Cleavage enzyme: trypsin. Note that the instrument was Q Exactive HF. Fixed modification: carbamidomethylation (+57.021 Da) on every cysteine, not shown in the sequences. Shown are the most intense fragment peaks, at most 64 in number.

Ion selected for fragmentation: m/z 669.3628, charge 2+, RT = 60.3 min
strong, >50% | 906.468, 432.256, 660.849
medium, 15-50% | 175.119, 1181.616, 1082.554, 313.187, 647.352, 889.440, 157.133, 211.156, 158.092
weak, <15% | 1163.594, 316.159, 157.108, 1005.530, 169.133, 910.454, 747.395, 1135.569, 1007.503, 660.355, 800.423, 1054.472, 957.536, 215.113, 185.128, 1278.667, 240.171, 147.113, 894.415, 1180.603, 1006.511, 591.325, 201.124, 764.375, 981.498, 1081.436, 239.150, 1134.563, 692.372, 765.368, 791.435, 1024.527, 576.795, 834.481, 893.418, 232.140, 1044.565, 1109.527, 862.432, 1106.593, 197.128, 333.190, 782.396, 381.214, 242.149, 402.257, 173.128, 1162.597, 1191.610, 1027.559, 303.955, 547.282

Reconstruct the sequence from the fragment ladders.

Converting the precursor at m/z 669.3628 (2+) to neutral mass gives 1336.711 Da.

y ions in order from the C-terminus, measured from water plus a proton (19.018):
y1 175.119: +156.101 = R
y2 232.140: +57.021 = G
y3 333.190: +101.050 = T
y4 432.256: +99.066 = V
y5 547.282: +115.026 = D
y7 747.395: +200.113 = a gap that may be L/I + S, or T + V (this step gives no order)
y8 910.454: +163.059 = Y
y9 981.498: +71.044 = A
y10 1082.554: +101.056 = T
y11 1181.616: +99.062 = V
MH+ exceeds the last y ion by 156.10, corresponding to R

From the N-terminus, the b series, with one proton (1.007) as its origin:
b 591.325: +590.318 = a gap that this step does not resolve
b 692.372: +101.047 = T
b 791.435: +99.063 = V
b 906.468: +115.033 = D
b 1005.530: +99.062 = V
b 1106.593: +101.063 = T
(MH+ - H2O) less the final b ion: 213.11 = a gap that may be G + R, or N + V (this step gives no order)

Assigned peptide RVTAYTVDVTGR, theoretical mass 1336.710 Da.

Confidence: 99%
Labelled peaks: {"y(1)-H2O": 157.108, "y(1)-NH3": 158.092, "int(VT-CO)": 173.128, "y(1)": 175.119, "int(VT)": 201.124, "y(2)-NH3": 215.113, "y(2)": 232.140, "b(2)-NH3": 239.150, "y(3)-NH3": 316.159, "y(3)": 333.190, "y(4)": 432.256, "y(5)": 547.282, "b(5)": 591.325, "precursor-H2O++": 660.355, "precursor-NH3++": 660.849, "b(6)": 692.372, "y(7)": 747.395, "b(7)": 791.435, "b(8)-NH3": 889.440, "b(8)": 906.468, "y(8)": 910.454, "y(9)": 981.498, "b(9)": 1005.530, "y(10)": 1082.554, "b(10)": 1106.593, "b(11)": 1163.594, "y(11)": 1181.616}